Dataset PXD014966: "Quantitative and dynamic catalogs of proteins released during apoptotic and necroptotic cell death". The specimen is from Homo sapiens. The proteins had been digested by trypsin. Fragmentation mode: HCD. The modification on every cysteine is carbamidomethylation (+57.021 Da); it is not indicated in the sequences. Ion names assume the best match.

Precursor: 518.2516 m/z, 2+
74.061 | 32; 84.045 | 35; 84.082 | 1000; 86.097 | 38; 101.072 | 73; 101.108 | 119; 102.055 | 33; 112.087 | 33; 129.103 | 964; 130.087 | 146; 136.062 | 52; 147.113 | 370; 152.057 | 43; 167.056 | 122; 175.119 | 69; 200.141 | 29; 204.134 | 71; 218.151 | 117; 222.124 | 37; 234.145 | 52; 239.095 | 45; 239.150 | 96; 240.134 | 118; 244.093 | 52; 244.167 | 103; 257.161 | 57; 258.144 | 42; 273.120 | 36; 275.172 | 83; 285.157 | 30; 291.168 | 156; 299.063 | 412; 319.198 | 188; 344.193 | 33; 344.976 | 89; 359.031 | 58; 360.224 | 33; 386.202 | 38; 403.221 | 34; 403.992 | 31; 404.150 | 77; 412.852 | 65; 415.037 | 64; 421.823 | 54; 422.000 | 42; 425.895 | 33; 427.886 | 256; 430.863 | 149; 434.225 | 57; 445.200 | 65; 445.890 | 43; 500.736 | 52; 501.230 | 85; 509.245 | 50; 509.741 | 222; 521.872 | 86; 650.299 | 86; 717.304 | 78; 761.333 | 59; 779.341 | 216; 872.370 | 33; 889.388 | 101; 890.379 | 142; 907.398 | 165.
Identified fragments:
y1 +K: 147.113
y2 +A: 218.151
y3 +T: 319.198
y4 +D: 434.225
y6 +SE: 650.299
y7 +E: 779.341
y8 +Q: 907.398
b2 +KQ: 257.161
b3 +E: 386.202
b6 +SED: 717.304
b8 +TA: 889.388
b8 2+: 445.200
y1-H2O: 129.103
y1-NH3: 130.087
y2-H2O: 200.141
y7-H2O: 761.333
y8-NH3: 890.379
b2-H2O: 239.150
b2-NH3: 240.134
b8-NH3: 872.370
a1: 101.108
parent-H2O 2+: 509.245
parent-NH3 2+: 509.741
imm. T: 74.061
imm. E-H2O: 84.045
imm. K-NH3: 84.082
imm. Q: 101.072
imm. E: 102.055
Plausible peptides:
- KQESEDTAK: near certain
Formula: C41H70N12O19
Monoisotopic mass: 1034.4880 Da
Matched intensity: 63%
Bonds covered: 7 of 8
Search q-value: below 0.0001
Source protein: Tyrosine-protein phosphatase non-receptor type 6 (PTPN6, P29350)
Protein's organism: Homo sapiens
Precursor neutral mass: 1034.489 Da
Residues whose order the peaks leave open: S4-E5